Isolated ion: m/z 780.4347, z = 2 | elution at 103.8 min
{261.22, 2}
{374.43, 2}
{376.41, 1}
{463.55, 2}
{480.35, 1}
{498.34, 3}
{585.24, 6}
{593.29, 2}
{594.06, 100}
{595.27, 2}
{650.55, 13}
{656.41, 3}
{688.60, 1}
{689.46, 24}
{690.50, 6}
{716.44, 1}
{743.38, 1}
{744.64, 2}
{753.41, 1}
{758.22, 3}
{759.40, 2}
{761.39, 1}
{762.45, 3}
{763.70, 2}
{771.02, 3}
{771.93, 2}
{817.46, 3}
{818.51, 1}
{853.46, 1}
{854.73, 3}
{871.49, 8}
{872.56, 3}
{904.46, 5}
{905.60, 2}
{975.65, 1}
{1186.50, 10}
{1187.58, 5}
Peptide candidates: {"FLIPNASQPESK[TMT6plex]": 0.99}
Modifications: a TMT 6/10/11-plex tag on K12; Elemental formula: C68[13C]4H115N16[15N]O21; Theoretical neutral mass: 1558.8558 Da; Explained intensity: 80%; Backbone bonds with an ion: 5 of 11; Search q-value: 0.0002; Protein's organism: Mus musculus; Neutral mass: 1558.855 Da; Residues whose order the peaks leave open: F1-L2, P4-A6, P9-K12
Annotation:
- b2, 261.22
- y9²⁺, 594.06
- y10²⁺, 650.55
- b6, 656.41
- y4, 689.46
- y4 13C, 690.50
- y5, 817.46
- y5 13C, 818.51
- b8-H2O, 853.46
- b8, 871.49
- b8 13C, 872.56
- y6, 904.46
- y6 13C, 905.60
- y9, 1186.50
- y9 13C, 1187.58

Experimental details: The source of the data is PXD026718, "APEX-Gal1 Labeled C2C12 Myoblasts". Sample: Mus musculus. Sample details: strain: C2C12; material: myoblast cells; treatment: APEX-galectin-1 proximity labeling; extract: streptavidin enrichment of biotinylated proteins. Cleaved with trypsin. The instrument in this experiment was Orbitrap Fusion; ions were fragmented by CID. The fragment scans are low resolution (about ±0.5 m/z).